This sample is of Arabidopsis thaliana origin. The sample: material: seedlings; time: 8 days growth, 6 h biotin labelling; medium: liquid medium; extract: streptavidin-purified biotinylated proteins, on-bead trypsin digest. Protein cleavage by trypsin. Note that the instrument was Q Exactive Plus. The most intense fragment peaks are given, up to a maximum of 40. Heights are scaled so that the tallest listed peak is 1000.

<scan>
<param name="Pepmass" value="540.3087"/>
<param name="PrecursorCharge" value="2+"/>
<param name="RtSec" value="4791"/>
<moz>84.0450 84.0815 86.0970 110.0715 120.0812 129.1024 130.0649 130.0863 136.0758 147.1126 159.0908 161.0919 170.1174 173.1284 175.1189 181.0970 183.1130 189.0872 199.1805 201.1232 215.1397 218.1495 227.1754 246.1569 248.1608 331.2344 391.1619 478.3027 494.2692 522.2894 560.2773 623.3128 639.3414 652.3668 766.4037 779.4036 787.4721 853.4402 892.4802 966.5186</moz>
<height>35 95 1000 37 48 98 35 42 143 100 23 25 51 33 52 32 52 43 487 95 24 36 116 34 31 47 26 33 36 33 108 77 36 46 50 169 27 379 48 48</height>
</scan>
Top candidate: LLSNSSFLAK, high
Modified residues: none | Formula: C49H82N12O15 | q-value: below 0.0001 | Neutral mass: 1078.603 Da | Residues the ladder does not order: none
Peaks accounted for: 84.0815 is imm(K-NH3); 86.0970 is imm(L/I); 120.0812 is imm(F); 129.1024 is y1-H2O; 130.0863 is y1-NH3; 147.1126 is y1; 199.1805 is a2; 201.1232 is y2-NH3; 218.1495 is y2; 227.1754 is b2; 331.2344 is y3; 478.3027 is y4; 652.3668 is y6; 766.4037 is y7; 853.4402 is y8; 966.5186 is y9